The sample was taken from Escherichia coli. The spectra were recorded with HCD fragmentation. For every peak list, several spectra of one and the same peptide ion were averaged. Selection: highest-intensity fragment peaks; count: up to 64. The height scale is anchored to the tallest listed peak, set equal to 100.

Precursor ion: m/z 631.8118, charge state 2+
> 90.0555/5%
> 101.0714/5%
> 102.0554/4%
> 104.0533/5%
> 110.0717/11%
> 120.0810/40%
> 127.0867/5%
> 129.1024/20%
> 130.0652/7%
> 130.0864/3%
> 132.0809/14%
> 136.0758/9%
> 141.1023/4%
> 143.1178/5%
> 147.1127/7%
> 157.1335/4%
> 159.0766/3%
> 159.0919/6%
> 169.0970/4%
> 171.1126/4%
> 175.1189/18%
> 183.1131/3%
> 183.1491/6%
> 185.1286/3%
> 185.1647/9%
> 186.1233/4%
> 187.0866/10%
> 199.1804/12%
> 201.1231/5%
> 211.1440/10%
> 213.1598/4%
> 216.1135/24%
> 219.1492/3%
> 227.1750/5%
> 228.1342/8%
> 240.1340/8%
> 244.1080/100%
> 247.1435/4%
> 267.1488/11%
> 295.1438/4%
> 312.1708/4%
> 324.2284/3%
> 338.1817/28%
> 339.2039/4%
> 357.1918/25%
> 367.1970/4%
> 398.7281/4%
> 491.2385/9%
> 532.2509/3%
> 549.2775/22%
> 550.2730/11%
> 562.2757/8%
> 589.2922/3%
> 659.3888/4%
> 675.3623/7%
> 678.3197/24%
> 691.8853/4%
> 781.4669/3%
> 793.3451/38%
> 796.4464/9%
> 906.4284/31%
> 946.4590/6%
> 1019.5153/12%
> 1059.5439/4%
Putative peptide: GWLLN(+0.98)EPNYR (prob. 99%)
Formula: C58H83N15O17; Protein match: Protease 7 (ompT, P09169); Position in protein: 138-147; Protein's organism: Escherichia coli
Peak annotations: 175.1189 is y1, 338.1817 is y2, 549.2775 is y4, 678.3197 is y5, 793.3451 is y6, 906.4284 is y7, 1019.5153 is y8, 244.1080 is b2, 357.1918 is b3, 532.2509 is y4-NH3, 216.1135 is a2, 199.1804 is internal-LL-CO, 227.1750 is internal-LL, 102.0554 is Imm-E, 136.0758 is Imm-Y, 159.0919 is Imm-W, 550.2730 is y4 13C